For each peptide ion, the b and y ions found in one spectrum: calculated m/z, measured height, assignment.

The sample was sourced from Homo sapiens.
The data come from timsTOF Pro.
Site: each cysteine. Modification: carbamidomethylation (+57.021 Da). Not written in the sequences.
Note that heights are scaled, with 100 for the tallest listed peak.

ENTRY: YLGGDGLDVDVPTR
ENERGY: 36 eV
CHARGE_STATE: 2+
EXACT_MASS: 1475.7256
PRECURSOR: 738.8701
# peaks
#1 373.219;36.7 "y3"
#2 472.288;19.2 "y4"
#3 587.315;40.7 "y5"
#4 676.330;36.2 "b7"
#5 686.383;51.4 "y6"
#6 801.410;55.9 "y7"
#7 914.494;13.0 "y8"
#8 971.516;100.0 "y9"
#9 1143.564;33.3 "y11"
#10 1200.585;41.2 "y12"
#11 1201.573;48.6 "b12"
$$$$

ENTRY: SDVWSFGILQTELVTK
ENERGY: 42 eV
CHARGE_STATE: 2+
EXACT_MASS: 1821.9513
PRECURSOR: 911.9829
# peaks
#1 248.160;63.5 "y2"
#2 302.135;61.9 "b3"
#3 460.313;30.7 "y4"
#4 488.214;55.6 "b4"
#5 575.246;57.7 "b5"
#6 690.403;45.5 "y6"
#7 722.314;27.5 "b6"
#8 779.336;100.0 "b7"
#9 818.462;86.2 "y7"
#10 892.420;37.0 "b8"
#11 931.546;29.1 "y8"
#12 1005.504;48.7 "b9"
#13 1044.630;25.4 "y9"
#14 1101.651;23.8 "y10"
#15 1248.720;5.8 "y11"
#16 1335.752;5.3 "y12"
#17 1363.653;25.9 "b12"
$$$$

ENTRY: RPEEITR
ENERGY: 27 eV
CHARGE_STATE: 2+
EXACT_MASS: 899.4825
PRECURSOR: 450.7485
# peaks
#1 383.204;50.3 "b3"
#2 389.251;52.2 "y3"
#3 512.246;78.3 "b4"
#4 518.293;47.1 "y4"
#5 625.330;46.5 "b5"
#6 647.336;57.3 "y5"
#7 726.378;60.5 "b6"
#8 744.389;100.0 "y6"
$$$$

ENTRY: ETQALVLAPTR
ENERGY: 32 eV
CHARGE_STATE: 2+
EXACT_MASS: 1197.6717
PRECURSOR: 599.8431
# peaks
#1 276.167;65.4 "y2"
#2 359.156;32.9 "b3"
#3 373.219;18.1 "y3"
#4 430.193;32.1 "b4"
#5 444.257;31.6 "y4"
#6 557.341;61.2 "y5"
#7 642.346;24.9 "b6"
#8 656.409;80.6 "y6"
#9 769.493;100.0 "y7"
#10 840.530;55.7 "y8"
#11 968.589;28.7 "y9"
#12 1069.636;25.7 "y10"
$$$$

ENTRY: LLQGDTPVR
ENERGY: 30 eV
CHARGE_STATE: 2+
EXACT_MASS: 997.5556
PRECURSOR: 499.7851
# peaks
#1 371.240;44.6 "y3"
#2 412.255;26.2 "b4"
#3 472.288;30.8 "y4"
#4 587.315;36.7 "y5"
#5 644.336;100.0 "y6"
#6 772.395;41.0 "y7"
#7 885.479;69.5 "y8"
$$$$

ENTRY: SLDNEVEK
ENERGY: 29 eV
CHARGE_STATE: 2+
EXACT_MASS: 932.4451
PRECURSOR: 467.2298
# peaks
#1 375.224;100.0 "y3"
#2 504.266;70.4 "y4"
#3 559.236;67.2 "b5"
#4 618.309;84.0 "y5"
#5 733.336;53.6 "y6"
$$$$

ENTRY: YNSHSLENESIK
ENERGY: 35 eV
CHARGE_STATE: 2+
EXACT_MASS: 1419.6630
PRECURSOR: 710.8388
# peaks
#1 278.114;70.8 "b2"
#2 476.271;65.8 "y4"
#3 502.204;100.0 "b4"
#4 589.237;52.5 "b5"
#5 702.321;66.7 "b6"
#6 719.357;48.3 "y6"
#7 831.363;68.3 "b7"
#8 832.441;72.5 "y7"
#9 919.473;79.2 "y8"
#10 945.406;68.3 "b8"
#11 1274.565;85.8 "b11"
$$$$

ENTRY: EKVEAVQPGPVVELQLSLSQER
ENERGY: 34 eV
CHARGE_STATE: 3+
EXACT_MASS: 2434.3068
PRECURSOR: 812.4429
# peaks
#1 357.213;43.9 "b3"
#2 392.714;60.1 "b7^2"
#3 432.220;31.4 "y3"
#4 469.751;79.8 "b9^2"
#5 518.277;35.9 "b10^2"
#6 519.252;30.9 "y4"
#7 557.293;26.0 "b5"
#8 617.346;47.1 "b12^2"
#9 632.336;81.2 "y5"
#10 651.357;48.0 "y11^2"
#11 656.361;37.2 "b6"
#12 681.867;65.0 "b13^2"
#13 719.368;86.1 "y6"
#14 738.409;46.6 "b14^2"
#15 749.417;18.4 "y13^2"
#16 784.420;41.7 "b7"
#17 802.438;25.6 "b15^2"
#18 826.454;35.9 "y15^2"
#19 832.452;27.8 "y7"
#20 858.980;42.2 "b16^2"
#21 890.484;100.0 "y16^2"
#22 902.496;34.5 "b17^2"
#23 938.494;26.0 "b9"
#24 960.511;59.6 "y8"
#25 1134.615;26.9 "b11"
#26 1202.638;25.1 "y10"
$$$$

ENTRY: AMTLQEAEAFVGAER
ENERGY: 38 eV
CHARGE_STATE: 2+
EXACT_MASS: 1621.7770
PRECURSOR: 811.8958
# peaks
#1 304.133;27.0 "b3"
#2 375.199;44.1 "y3"
#3 417.217;27.4 "b4"
#4 432.220;36.9 "y4"
#5 531.289;37.3 "y5"
#6 545.275;44.5 "b5"
#7 674.318;27.4 "b6"
#8 678.357;81.7 "y6"
#9 745.355;40.7 "b7"
#10 749.394;62.7 "y7"
#11 874.398;34.2 "b8"
#12 878.437;100.0 "y8"
#13 945.435;30.4 "b9"
#14 949.474;65.8 "y9"
#15 1078.516;62.0 "y10"
#16 1092.503;23.2 "b10"
#17 1191.571;52.5 "b11"
#18 1206.575;33.5 "y11"
#19 1319.630;35.4 "b13"
#20 1319.659;26.2 "y12"
#21 1420.707;11.8 "y13"
$$$$